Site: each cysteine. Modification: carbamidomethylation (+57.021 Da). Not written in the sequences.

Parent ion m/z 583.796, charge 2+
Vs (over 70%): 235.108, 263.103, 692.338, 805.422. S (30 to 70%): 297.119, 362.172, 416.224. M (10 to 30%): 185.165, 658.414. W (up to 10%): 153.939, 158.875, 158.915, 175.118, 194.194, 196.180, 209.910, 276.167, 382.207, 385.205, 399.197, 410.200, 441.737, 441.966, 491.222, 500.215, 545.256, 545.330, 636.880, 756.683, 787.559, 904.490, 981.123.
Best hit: DFVIFEPGSR
Match probability: 99%
Mods: none
Calculated mass: 1165.5768 Da
Bonds covered: 5 of 9
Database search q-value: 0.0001
Stretches of unproven order: D1-F2, F5-E6, P7-S9
Peak assignments:
* 175.12 = y1
* 416.22 = y4
* 692.34 = y6
* 805.42 = y7
* 904.49 = y8
* 263.10 = b2
* 362.17 = b3
* 399.20 = y4-NH3
* 235.11 = a2

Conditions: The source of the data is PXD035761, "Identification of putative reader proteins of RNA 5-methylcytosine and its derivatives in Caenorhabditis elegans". This one is from Caenorhabditis elegans. RNA pulldown study to find proteins that read 5-methylcytosine (m5C) and its oxidised derivatives (hm5C, hm5Cm, f5C) in C. elegans. Biotinylated RNA baits carrying modified cytosines in single-strand, double-strand and loop contexts were incubated with whole-worm lysates from gravid adults, with beads-only and unmodified-C baits as controls, in biological triplicate. Sample details: material: whole worm lysate, RNA bait pulldown; time: gravid adult; medium: NGM plates with E. coli HB101. Digestion was done with trypsin. Tandem mass spectra were obtained on Q Exactive. The peak lists were processed by MaxQuant, which moves fragments of known charge to their 1+ m/z.